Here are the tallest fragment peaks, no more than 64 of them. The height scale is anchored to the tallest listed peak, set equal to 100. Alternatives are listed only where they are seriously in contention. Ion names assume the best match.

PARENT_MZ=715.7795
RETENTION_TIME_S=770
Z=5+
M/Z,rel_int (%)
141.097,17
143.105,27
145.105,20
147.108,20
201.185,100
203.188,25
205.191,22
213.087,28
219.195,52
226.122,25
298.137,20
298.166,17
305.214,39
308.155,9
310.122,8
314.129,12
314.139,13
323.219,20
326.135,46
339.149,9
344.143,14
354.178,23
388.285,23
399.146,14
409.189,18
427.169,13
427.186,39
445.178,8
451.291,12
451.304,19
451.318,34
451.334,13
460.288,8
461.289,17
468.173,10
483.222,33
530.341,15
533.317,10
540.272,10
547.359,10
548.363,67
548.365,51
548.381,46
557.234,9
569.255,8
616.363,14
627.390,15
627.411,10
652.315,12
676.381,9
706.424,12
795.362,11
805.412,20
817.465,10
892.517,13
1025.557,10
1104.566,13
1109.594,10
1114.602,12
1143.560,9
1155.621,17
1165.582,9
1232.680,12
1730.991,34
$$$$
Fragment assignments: 326.135 [b3-H2O], 344.143 [b3], 399.146 [internal PDAD], 427.186 [b4-H2O], 451.318 [y1], 540.272 [b5-H2O], 548.365 [y2], 627.411 [internal PPK[iTRAQ8plex]], 706.424 [y4], 817.465 [y10^2], 892.517 [y6], 1104.566 [y8], 1730.991 [y11]
Candidate: [Acetyl]-ATETLEENK[iTRAQ8plex]PQQEPPK[iTRAQ8plex]PDADSAPK[iTRAQ8plex]
Probability: 90%
Mass error: -8.9 ppm
Cleavages seen: 8 of 23
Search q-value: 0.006
Stretches of unproven order: A1-E3, T4-E13, P15-K16, P17-D18, A19-D20, S21-A22

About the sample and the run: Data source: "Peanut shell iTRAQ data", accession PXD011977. The sample comes from Arachis hypogaea. The sample: run type: fraction series; material: shell; extract: high-pH reversed-phase peptide fraction; itraq channels: mixed treatment conditions. For digestion, trypsin was used. The peptides were measured on TripleTOF 5600.